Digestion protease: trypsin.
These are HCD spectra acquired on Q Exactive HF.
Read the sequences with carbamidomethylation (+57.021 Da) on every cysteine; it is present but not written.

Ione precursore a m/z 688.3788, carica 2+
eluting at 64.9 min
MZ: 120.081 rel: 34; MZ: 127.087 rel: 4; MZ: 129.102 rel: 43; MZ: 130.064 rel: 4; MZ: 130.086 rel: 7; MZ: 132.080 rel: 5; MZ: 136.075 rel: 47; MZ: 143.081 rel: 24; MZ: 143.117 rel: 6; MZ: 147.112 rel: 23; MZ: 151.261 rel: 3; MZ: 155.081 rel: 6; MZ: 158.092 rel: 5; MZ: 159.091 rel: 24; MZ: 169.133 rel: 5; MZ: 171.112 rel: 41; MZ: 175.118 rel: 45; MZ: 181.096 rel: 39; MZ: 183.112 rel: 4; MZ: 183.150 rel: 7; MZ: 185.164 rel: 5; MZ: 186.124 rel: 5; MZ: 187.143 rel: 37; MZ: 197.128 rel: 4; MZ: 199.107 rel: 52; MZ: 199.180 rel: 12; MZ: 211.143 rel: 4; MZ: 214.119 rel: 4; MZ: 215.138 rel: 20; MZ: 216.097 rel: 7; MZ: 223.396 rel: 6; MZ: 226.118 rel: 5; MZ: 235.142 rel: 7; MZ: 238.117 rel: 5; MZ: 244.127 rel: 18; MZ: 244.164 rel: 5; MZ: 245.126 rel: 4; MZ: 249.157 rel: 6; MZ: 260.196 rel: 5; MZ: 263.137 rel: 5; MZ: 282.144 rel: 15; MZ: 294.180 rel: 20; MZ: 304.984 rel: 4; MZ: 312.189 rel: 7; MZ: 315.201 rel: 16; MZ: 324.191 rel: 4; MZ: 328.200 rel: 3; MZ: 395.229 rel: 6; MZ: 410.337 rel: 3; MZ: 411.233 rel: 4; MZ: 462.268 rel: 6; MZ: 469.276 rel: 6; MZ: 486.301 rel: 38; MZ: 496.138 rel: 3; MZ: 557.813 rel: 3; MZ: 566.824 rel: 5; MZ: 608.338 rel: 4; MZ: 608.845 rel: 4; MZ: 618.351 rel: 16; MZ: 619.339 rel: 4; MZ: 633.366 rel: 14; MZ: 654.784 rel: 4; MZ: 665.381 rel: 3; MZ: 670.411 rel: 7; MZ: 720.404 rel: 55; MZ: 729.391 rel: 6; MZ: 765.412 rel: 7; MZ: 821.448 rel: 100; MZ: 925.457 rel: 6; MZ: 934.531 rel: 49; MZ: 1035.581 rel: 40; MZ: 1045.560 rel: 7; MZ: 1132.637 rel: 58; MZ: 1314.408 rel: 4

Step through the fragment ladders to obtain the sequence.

Precursor m/z = 688.3788, charge = 2+, neutral mass = 1374.743 Da.

Reading from the C-terminal end, the y series starts at water plus a proton (19.018):
y1 175.118: +156.100 = R
y(n) 486.301: +311.183 = a gap of unknown composition
y(n) 633.366: +147.065 = F
y(n) 720.404: +87.038 = S
y(n) 821.448: +101.044 = T
y(n) 934.531: +113.083 = L/I
y(n) 1035.581: +101.050 = T
y(n) 1132.637: +97.056 = P
The last y ion falls 243.11 short of MH+, which corresponds to a gap that may be D + K, or G + W, or R + S (this step gives no order)

b-ion series, N-terminus onward, starting at 1.007 (a proton):
b2 143.081: +142.074 = a mass that would fit A + A
b3 244.127: +101.046 = T

The steps fix [142.074]TPTLTSF[311.183]R, where a mass stands for residues that they leave open. L = Leu or Ile.

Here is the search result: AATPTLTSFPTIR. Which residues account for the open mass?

142.074 = AA (calculated 142.074)
311.183 = PTI (calculated 311.185)
Peptide mass: 1374.751 Da (calculated).

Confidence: confident
Assigned peaks:
y(1)	175.118
y(4)	486.301
y(5)	633.366
y(6)	720.404
y(7)	821.448
y(7)++	411.233
y(8)	934.531
y(9)	1035.581
y(10)	1132.637
y(10)++	566.824
b(2)	143.081
b(3)	244.127
y(1)-NH3	158.092
y(4)-NH3	469.276
y(10)-H2O++	557.813
y(11)-H2O++	608.338
b(3)-H2O	226.118
int(TP-CO)	171.112
int(TP-H2O)	181.096
int(TL-CO)	187.143
int(TL-H2O)	197.128
int(TP)	199.107
int(TL)	215.138
int(FP)	245.126
int(PTL-H2O)	294.180
int(PTL)	312.189
Imm-F	120.081
y(11)-H2O++ M+1	608.845